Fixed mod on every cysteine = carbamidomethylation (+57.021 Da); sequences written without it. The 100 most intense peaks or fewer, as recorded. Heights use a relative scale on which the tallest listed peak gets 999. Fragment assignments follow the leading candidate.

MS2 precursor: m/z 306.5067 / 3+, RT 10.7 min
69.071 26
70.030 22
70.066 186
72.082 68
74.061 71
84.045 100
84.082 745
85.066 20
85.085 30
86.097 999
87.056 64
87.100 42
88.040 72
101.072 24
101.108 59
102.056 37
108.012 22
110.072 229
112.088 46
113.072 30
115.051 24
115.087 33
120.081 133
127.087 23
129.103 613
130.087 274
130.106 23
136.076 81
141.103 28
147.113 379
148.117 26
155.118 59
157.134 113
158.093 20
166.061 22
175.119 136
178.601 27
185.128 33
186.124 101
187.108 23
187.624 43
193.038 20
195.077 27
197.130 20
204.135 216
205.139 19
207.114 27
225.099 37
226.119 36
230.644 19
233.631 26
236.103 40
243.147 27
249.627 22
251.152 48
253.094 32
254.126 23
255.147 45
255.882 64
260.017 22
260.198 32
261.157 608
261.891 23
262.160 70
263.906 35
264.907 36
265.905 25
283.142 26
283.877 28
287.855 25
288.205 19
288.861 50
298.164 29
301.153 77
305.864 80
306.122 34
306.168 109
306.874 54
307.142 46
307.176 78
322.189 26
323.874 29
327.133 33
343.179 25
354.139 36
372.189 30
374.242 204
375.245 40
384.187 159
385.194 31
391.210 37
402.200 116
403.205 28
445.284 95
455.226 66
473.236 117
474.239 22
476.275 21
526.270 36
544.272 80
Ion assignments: 86.097 -> imm(L/I), 84.082 -> imm(K-NH3), 129.103 -> y(1)-H2O, 261.157 -> y(3), 147.113 -> y(1), 130.087 -> y(1)-NH3, 204.135 -> y(2), 374.242 -> y(4), 384.187 -> b(4)-H2O, 473.236 -> b(5), 402.200 -> b(4), 157.134 -> internal-AL-CO, 186.124 -> b(2), 544.272 -> b(6), 301.153 -> b(3), 88.040 -> imm(D), 74.061 -> y(1)²⁺, 262.160 -> y(3) isotope, 455.226 -> b(5)-H2O, 87.056 -> internal-GG-CO, 101.108 -> a(1), 187.624 -> y(4)²⁺, 87.100 -> imm(L/I) isotope, 375.245 -> y(4) isotope, 185.128 -> internal-AL, 385.194 -> b(4)-H2O isotope, 85.085 -> imm(K-NH3) isotope, 403.205 -> b(4) isotope, 243.147 -> y(3)-H2O, 148.117 -> y(1) isotope, 283.142 -> b(3)-H2O, 115.051 -> internal-GG, 187.108 -> y(2)-NH3, 130.106 -> y(1)-H2O isotope, 474.239 -> b(5) isotope, 205.139 -> y(2) isotope
What it could be:
  KGDTAALGGK 99%
Mods: none
Cleavages seen: 8 of 9
Protein match: Protein canopy homolog 3 (CNPY3, Q9BT09)
Residues: 215-224
Organism: Homo sapiens
Residues whose order the peaks leave open: K1-G2

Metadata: The sample was sourced from Homo sapiens. The sample: time: 7 h; method: label-free. For digestion, trypsin was used. The spectra were recorded with HCD fragmentation.